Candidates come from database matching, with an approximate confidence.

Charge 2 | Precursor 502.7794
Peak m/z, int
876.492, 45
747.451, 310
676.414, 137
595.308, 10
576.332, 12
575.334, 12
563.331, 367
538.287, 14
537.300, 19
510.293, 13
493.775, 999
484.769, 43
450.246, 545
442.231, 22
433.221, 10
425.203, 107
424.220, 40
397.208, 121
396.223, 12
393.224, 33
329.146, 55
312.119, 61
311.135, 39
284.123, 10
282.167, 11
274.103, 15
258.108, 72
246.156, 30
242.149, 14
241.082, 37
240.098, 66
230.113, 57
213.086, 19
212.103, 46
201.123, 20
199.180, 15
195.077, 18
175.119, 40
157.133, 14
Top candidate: QEALIGFAR 0.99
PTMs: none
Elemental formula: C45H73N13O13
Share of listed intensity explained: 89%
Observed mass: 1003.544 Da
Order not shown by the fragments: none
Peak identities: {"175.119": "y1", "246.156": "y2", "393.224": "y3", "450.246": "y4", "563.331": "y5", "282.167": "y5^2", "676.414": "y6", "747.451": "y7", "876.492": "y8", "258.108": "b2", "329.146": "b3", "442.231": "b4", "433.221": "y4-17", "240.098": "b2-18", "241.082": "b2-17", "311.135": "b3-18", "312.119": "b3-17", "424.220": "b4-18", "425.203": "b4-17", "537.300": "b5-18", "538.287": "b5-17", "595.308": "b6-17", "230.113": "a2", "493.775": "precursor-18^2"}

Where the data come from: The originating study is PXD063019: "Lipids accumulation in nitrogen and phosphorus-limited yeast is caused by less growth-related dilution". Organisms in this study: Yarrowia lipolytica and Rhodotorula toruloides. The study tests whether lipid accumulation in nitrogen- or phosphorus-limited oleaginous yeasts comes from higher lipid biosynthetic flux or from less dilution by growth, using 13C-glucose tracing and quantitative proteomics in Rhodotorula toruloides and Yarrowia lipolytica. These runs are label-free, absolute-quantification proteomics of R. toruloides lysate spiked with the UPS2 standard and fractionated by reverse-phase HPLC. Cleaved with trypsin. Acquired with HCD fragmentation.